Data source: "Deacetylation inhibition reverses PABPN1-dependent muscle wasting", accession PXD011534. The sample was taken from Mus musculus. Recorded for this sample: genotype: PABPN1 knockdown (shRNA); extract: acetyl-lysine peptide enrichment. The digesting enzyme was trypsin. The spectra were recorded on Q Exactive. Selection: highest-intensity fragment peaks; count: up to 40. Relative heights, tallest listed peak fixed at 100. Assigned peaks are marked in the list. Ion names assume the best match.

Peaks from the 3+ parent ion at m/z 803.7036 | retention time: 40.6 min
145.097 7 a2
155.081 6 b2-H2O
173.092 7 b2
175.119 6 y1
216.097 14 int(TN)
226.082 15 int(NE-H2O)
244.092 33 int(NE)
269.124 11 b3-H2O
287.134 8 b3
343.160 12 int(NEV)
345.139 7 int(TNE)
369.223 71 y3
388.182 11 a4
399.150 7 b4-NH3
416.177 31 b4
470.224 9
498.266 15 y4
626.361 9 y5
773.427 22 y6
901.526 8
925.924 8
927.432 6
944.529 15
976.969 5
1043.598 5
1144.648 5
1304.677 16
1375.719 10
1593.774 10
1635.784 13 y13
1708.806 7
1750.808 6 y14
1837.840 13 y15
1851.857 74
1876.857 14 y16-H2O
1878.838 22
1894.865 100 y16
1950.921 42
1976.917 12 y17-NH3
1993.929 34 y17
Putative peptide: ATNEVGSDTC[+57.0215]AC[+57.0215]TVK[+42.0106]FKEPPR
Estimated confidence: highly likely
Mass error: -8.7 ppm
Intensity explained: 67%
Bond coverage: 12 of 20
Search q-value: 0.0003
Protein match: Titin (Ttn, A2ASS6)
Organism: Mus musculus
Observed mass: 2408.089 Da
Order taken from the database: A1-T2, T9-K15